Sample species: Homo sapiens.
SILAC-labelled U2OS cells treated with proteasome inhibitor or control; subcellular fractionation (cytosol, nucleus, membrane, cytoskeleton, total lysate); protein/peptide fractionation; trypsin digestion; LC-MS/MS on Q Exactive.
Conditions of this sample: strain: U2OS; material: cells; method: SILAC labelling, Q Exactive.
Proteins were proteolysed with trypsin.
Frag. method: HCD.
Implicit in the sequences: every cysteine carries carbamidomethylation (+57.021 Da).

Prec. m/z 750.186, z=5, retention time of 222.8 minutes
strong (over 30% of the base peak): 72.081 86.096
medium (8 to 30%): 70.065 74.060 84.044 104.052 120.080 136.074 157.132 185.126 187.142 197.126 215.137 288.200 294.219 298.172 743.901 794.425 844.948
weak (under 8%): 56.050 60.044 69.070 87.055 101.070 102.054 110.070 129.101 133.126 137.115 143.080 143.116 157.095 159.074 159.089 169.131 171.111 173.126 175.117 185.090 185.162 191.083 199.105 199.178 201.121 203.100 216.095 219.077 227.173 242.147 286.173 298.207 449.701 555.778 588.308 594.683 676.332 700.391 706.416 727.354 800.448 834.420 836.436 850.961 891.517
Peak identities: y1 +R 175.117; y2 +L 288.200; y5 +NAD 588.308; y12^2 700.391; y13^2 +S 743.901; y14^2 +T 794.425; y15^2 +T 844.948; b2 +LT 215.137; y15-NH3^2 836.436; b2-H2O 197.126; b3-H2O 298.172; a2 187.142; int(GV-CO) 129.101; int(GV) 157.095; int(SA) 159.074; int(TP-CO) 171.111; int(VT-CO) 173.126; int(TT-H2O) 185.090; int(MS-CO) 191.083; int(TP) 199.105; int(VT) 201.121; int(TT) 203.100; int(MS) 219.077; int(QL) 242.147; imm. S 60.044; imm. P 70.065; imm. V 72.081; imm. T 74.060; imm. Q-NH3 84.044; imm. L/I 86.096; imm. N 87.055; imm. Q 101.070; imm. M 104.052; imm. H 110.070; imm. F 120.080; imm. Y 136.074
Shortlist:
1. LTTPTYGDLNHLVSATMSGVTTSLRFPGQLNADLR: 0.60
2. none of these: 0.40